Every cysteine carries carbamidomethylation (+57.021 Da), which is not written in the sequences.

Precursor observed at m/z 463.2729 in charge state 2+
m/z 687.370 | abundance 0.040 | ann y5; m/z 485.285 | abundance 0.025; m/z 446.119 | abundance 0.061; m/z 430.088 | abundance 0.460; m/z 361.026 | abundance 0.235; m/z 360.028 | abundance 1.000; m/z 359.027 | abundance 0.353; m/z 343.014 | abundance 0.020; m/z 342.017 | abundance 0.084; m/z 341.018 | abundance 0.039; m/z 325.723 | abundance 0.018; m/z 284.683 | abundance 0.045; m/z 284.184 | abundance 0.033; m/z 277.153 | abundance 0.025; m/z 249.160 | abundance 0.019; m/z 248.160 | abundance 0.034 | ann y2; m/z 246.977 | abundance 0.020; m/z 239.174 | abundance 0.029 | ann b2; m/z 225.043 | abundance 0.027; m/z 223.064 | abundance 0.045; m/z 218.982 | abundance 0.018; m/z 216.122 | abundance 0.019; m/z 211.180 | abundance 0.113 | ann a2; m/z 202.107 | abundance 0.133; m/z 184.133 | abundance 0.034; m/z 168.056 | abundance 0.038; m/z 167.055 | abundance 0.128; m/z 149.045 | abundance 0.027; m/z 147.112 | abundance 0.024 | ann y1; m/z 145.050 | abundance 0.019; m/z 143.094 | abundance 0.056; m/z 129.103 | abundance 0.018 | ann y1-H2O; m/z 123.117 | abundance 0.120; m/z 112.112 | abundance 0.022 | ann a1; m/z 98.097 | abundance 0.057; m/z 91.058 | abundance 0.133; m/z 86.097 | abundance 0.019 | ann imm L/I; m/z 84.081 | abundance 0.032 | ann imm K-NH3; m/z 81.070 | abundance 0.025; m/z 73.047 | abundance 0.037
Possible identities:
  (+26.02)-IVYLYTK, 30%
  other, 70%
Neutral mass: 924.531 Da

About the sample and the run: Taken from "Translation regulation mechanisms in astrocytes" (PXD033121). Sample: Mus musculus. The protease here was trypsin. Instrument: Q Exactive HF, HCD.